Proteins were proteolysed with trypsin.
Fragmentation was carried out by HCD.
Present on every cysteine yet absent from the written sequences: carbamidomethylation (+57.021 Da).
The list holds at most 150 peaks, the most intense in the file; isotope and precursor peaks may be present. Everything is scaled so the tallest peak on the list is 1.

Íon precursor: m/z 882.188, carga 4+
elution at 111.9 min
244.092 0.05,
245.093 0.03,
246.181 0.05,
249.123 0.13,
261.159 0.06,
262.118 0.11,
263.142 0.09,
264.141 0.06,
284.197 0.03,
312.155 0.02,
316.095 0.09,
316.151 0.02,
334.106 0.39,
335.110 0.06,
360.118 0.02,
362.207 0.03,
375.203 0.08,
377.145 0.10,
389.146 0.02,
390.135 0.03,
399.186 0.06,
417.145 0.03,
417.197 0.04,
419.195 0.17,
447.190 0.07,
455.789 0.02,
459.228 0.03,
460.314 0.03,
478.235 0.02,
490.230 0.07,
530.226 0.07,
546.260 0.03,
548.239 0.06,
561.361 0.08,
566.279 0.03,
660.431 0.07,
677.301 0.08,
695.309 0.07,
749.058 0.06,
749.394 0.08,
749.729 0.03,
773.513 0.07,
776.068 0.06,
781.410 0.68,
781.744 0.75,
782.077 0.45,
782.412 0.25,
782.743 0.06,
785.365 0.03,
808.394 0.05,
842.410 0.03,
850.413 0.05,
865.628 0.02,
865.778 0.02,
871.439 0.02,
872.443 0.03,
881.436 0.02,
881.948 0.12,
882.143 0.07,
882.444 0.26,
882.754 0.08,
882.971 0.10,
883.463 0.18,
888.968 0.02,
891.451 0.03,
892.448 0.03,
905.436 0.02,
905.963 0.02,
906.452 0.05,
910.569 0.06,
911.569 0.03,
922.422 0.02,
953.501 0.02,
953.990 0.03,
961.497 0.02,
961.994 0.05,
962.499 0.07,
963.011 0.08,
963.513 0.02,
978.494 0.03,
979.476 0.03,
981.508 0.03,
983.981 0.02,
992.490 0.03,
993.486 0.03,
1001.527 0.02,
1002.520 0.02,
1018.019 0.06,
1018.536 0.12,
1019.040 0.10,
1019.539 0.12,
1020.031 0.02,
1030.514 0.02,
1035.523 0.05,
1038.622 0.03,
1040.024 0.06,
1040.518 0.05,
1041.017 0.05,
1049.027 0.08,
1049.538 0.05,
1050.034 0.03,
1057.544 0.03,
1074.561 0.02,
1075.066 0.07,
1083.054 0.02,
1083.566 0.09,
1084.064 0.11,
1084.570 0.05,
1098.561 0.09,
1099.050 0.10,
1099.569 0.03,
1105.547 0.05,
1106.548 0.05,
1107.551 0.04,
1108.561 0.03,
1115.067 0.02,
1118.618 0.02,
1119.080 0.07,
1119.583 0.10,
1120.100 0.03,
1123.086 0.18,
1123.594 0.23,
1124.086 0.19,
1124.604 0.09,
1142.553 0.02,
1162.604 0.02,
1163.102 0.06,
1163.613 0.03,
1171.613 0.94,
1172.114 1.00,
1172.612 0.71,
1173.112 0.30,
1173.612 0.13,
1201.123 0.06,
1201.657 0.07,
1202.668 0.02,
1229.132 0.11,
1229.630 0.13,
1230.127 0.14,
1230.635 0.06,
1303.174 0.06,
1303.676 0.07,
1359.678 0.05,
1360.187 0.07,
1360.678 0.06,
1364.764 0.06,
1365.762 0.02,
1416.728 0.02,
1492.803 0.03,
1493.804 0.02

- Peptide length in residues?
  29 amino acid residues.

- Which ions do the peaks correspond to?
  246.181: y2, 249.123: internal-TF, 261.159: internal-FL, 262.118: internal-NF, 316.095: b3-H2O, 316.151: internal-SN[Deamidated]I, 334.106: b3, 335.110: b3 13C, 362.207: internal-ITF, 375.203: internal-FLN, 377.145: internal-NFD, 417.197: internal-SN[Deamidated]IT, 419.195: a4, 447.190: b4, 455.789: y8^2, 460.314: y4, 490.230: internal-LNFD, 530.226: b5-H2O, 548.239: b5, 561.361: y5, 566.279: internal-PPIEE, 660.431: y6, 677.301: b6-H2O, 695.309: b6, 749.058: y18^3, 749.394: y18^3 13C, 749.729: y18^3 13C2, 773.513: y7, 781.410: y19^3, 781.744: y19^3 13C, 782.077: y19^3 13C2, 782.412: y19^3 13C3, 808.394: b7, 888.968: y14^2, 910.569: y8, 911.569: y8 13C, 922.422: b8, 953.501: y15^2, 1018.019: y16^2, 1038.622: y9, 1074.561: y17^2, 1123.086: y18^2, 1123.594: y18^2 13C, 1124.086: y18^2 13C2, 1162.604: y19-H2O^2, 1163.102: y19-NH3^2, 1163.613: y19-NH3^2 13C, 1171.613: y19^2, 1172.114: y19^2 13C, 1172.612: y19^2 13C2, 1173.112: y19^2 13C3, 1229.132: y20^2, 1229.630: y20^2 13C, 1230.127: y20^2 13C2, 1230.635: y20^2 13C3, 1359.678: y22^2, 1360.187: y22^2 13C, 1360.678: y22^2 13C2, 1364.764: y11, 1365.762: y11 13C, 1492.803: y12, 1493.804: y12 13C

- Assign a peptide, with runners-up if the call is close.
  MSN[Deamidated]ITFLNFDPPIEEFHQYYQHIVTTLVK [0.99]

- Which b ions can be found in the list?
  b3, b4, b5, b6, b7 and b8.